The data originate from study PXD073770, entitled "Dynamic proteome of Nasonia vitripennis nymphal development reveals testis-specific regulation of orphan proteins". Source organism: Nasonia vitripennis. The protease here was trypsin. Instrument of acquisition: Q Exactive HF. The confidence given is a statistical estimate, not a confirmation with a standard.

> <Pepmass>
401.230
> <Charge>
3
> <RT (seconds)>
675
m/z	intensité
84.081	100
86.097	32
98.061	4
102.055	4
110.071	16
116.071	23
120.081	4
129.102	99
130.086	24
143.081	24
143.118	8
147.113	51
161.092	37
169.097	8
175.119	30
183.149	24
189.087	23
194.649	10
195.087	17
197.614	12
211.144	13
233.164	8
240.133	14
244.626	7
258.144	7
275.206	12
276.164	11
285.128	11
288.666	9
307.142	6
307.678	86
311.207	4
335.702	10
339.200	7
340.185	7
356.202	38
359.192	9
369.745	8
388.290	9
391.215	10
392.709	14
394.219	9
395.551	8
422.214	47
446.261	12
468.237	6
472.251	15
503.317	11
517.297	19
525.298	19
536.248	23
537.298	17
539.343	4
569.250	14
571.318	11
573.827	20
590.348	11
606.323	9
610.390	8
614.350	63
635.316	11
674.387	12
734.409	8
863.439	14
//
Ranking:
#1 KEEAVQELKK, probability 98%
Mods: none
Molecular formula: C52H92N14O18
Calculated mass: 1200.6714 Da
Matched intensity: 33%
Bond coverage: 5 of 9
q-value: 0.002
Source protein: Uncharacterized protein (A0A7M7QHP4)
Protein positions: 984-993
Protein's organism: Nasonia vitripennis
Ion assignments: 84.081 K-NH3 immonium, 86.097 L/I immonium, 102.055 E immonium, 129.102 y(1)-H2O, 130.086 y(1)-NH3, 147.113 y(1), 194.649 y(3)^2, 240.133 b(2)-H2O, 258.144 b(2), 275.206 y(2), 359.192 a(3), 388.290 y(3), 395.551 parent-NH3^3, 537.298 y(9)^2